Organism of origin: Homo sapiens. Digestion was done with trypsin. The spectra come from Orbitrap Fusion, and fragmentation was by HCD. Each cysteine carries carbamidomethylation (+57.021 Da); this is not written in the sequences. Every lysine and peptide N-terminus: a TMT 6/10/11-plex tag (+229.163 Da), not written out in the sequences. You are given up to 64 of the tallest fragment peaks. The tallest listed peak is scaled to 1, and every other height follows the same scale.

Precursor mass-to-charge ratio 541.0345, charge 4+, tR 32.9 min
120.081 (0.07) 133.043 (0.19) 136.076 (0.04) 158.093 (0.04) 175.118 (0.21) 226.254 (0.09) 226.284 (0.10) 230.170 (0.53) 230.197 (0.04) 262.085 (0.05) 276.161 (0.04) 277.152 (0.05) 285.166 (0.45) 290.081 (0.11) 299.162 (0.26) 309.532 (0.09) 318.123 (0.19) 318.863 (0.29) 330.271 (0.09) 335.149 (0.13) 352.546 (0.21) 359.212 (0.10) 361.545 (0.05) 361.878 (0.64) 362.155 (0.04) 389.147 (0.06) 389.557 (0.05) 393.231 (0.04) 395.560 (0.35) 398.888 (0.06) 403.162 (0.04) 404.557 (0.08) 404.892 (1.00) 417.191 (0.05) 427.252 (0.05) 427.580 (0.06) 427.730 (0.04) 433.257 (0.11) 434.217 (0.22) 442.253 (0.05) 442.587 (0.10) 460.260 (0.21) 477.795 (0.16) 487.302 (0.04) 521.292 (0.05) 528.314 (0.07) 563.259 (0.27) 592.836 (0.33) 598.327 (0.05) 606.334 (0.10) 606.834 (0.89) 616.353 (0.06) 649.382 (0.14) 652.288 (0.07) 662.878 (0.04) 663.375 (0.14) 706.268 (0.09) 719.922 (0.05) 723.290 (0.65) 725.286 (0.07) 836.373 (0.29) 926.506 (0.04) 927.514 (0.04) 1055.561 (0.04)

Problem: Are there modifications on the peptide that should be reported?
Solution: No, none to report.

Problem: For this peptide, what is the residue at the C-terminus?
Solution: R, arginine.

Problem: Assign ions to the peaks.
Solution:
y1 175.118
y2 335.149
y3 434.217
y4 563.259
y5 723.290
y6 836.373
b1 359.212
b2 460.260
b3^2 299.162
b4^2 477.795
b4^3 318.863
b5^3 361.878
b6^2 606.834
b6^3 404.892
b7^2 663.375
b7^3 442.587
b8^2 719.922
y1-NH3 158.093
y2-NH3 318.123
y3-NH3 417.191
y5-NH3 706.268
b2-H2O 442.253
internal CE-CO 262.085
internal CE 290.081
internal CEV 389.147
internal LCE 403.162
internal KEE 616.353
immonium C(cam) 133.043
tag ion 230.170

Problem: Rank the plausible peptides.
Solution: ETHKEEILCEVCR 0.99

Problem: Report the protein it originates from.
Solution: Transcription factor IIIA (GTF3A, Q92664), residues 211 to 223.